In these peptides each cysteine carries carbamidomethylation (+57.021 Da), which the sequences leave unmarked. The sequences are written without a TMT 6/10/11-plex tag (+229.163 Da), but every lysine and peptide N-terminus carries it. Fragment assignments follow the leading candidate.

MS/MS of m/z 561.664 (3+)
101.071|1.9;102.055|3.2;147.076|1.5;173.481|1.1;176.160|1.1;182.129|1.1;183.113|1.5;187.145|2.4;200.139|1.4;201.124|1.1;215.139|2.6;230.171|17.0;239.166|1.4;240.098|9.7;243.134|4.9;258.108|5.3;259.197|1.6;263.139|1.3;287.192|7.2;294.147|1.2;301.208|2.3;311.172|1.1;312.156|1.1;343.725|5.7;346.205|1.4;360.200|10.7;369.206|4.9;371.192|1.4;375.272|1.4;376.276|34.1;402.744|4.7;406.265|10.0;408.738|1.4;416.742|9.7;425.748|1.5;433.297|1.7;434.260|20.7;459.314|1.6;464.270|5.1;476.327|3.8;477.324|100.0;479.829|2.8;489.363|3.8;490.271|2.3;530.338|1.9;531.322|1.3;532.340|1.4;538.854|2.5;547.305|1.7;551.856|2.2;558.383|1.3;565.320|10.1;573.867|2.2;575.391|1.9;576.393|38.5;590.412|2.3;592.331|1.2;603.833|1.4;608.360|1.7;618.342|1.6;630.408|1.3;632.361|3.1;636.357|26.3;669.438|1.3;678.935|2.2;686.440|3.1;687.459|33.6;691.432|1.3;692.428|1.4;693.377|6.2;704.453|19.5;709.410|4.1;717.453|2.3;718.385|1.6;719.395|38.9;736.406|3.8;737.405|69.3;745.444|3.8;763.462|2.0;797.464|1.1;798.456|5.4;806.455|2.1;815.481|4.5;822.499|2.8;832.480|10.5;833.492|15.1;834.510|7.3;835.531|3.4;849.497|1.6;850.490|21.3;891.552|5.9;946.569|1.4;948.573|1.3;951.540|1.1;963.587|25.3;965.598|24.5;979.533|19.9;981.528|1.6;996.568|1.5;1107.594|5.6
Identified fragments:
- 376.276: y1+ +K
- 477.324: y2+ +T
- 239.166: y2++
- 576.393: y3+ +V
- 704.453: y4+ +Q
- 833.492: y5+ +E
- 301.208: b1+ +A
- 464.270: b2+ +Y
- 565.320: b3+ +T
- 636.357: b4+ +A
- 737.405: b5+ +T
- 850.490: b6+ +I
- 979.533: b7+ +E
- 1107.594: b8+ +Q
- 459.314: y2-H2O+
- 558.383: y3-H2O+
- 686.440: y4-H2O+
- 343.725: y4-H2O++
- 815.481: y5-H2O+
- 408.738: y5-NH3++
- 547.305: b3-H2O+
- 618.342: b4-H2O+
- 719.395: b5-H2O+
- 832.480: b6-H2O+
- 608.360: a4+
- 709.410: a5+
- 822.499: a6+
- 951.540: a7+
- 183.113: int VT-H2O
- 187.145: int TI-CO
- 201.124: int VT
- 215.139: int TI
- 240.098: int EQ-H2O
- 243.134: int IE
- 258.108: int EQ
- 371.192: int IEQ
- 101.071: immonium Q
- 102.055: immonium E
- 230.171: tag ion
Candidate: AYTATIEQVTK
Confidence: firm, 99%
Modified residues: only the fixed ones
Calculated monoisotopic mass: 1681.9656 Da
Share of listed intensity explained: 65%
Precursor neutral mass: 1681.970 Da

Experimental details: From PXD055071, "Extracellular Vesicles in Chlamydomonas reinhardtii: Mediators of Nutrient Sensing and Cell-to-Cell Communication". Biological source: Chlamydomonas reinhardtii. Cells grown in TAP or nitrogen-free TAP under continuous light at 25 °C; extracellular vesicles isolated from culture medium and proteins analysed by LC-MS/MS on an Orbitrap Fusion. The sample: material: extracellular vesicles from culture medium. The sample was digested using trypsin. Instrument = Orbitrap Fusion; fragmentation = HCD.